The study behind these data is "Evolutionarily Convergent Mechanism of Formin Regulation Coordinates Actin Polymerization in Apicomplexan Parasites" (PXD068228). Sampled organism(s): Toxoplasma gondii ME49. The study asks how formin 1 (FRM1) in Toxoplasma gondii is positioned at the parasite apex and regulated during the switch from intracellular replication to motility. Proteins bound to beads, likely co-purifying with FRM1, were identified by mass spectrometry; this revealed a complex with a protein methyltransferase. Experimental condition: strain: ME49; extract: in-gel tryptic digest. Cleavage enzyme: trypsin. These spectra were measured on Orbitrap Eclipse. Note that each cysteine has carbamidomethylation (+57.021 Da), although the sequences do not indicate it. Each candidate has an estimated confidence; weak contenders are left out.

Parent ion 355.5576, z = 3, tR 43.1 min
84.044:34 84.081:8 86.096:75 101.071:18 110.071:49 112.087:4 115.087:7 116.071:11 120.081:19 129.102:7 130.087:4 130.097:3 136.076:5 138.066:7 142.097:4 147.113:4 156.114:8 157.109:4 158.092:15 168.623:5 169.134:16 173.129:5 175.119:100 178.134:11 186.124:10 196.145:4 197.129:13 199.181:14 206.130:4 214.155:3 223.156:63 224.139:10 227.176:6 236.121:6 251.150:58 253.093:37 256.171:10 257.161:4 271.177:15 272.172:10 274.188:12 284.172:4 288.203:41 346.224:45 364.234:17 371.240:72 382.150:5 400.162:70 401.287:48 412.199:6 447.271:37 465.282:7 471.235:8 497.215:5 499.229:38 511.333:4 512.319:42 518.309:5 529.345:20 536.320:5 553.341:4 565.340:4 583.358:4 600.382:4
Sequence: HLLTAQLIR
Estimated probability: 50%
Other candidates: HILTAQLIR (50%)
Measured neutral mass: 1063.651 Da
Peaks accounted for, assuming the first:
175.12 y1+
86.10 immonium L/I
223.16 a2+
251.15 b2+
110.07 immonium H
401.29 y3+
346.22 b3-H2O+
512.32 y4-NH3+
288.20 y2+
447.27 b4-H2O+
84.04 immonium Q-NH3
529.35 y4+
101.07 immonium Q
364.23 b3+
271.18 y2-NH3+
158.09 y1-NH3+
199.18 internal LL-CO
224.14 b4-H2O++
465.28 b4+
227.18 internal LL
518.31 b5-H2O+
536.32 b5+
511.33 y4-H2O+
600.38 y5+
157.11 y1-H2O+
583.36 y5-NH3+
112.09 immonium R-NH3